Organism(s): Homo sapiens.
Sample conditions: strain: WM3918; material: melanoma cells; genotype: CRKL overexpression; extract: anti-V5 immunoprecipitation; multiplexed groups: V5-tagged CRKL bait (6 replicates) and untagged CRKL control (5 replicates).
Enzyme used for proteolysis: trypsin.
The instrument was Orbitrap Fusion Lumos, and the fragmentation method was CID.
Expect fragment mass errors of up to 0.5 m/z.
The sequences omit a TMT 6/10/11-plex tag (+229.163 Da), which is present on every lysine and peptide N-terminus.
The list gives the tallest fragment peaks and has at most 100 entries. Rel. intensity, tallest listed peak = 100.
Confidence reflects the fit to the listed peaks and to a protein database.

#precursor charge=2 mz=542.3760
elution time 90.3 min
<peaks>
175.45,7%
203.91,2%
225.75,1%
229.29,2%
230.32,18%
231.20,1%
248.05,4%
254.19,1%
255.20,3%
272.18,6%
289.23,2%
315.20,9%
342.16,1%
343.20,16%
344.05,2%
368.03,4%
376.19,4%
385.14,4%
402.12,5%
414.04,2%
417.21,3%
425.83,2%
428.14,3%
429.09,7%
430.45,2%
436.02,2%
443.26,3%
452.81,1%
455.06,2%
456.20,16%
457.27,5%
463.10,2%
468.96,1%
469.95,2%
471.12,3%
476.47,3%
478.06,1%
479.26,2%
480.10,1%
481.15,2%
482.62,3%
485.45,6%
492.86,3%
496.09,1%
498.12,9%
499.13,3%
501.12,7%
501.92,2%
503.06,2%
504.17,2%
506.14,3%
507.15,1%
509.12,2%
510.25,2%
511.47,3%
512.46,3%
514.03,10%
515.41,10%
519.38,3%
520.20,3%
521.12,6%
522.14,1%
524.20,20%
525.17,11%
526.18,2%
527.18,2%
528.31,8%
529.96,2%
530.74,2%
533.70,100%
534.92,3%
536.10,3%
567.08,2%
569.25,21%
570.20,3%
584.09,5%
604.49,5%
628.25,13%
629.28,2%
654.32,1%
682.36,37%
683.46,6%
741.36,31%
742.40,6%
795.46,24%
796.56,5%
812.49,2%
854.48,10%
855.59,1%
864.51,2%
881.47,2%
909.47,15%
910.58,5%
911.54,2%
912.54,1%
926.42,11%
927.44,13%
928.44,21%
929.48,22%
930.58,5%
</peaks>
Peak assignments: 402.12 is y3 +LNR, 628.25 is y5 +LL, 741.36 is y6 +L, 343.20 is b1 +L, 456.20 is b2 +L, 569.25 is b3 +L, 682.36 is b4 +L, 795.46 is b5 +L, 909.47 is b6 +N, 385.14 is y3-NH3, 498.12 is y4-NH3, 315.20 is a1, 428.14 is a2, 533.70 is precursor-H2O²⁺, 457.27 is b2 M+1, 499.13 is y4-NH3 M+1, 570.20 is b3 M+1, 629.28 is y5 M+1, 683.46 is b4 M+1, 742.40 is y6 M+1, 796.56 is b5 M+1, 910.58 is b6 M+1
Putative peptide: LLLLLNR
Certainty: 45%
Competing matches: ILLLLNR, probability 45%
The I/L forms fit the peaks equally well.
Observed mass: 1082.737 Da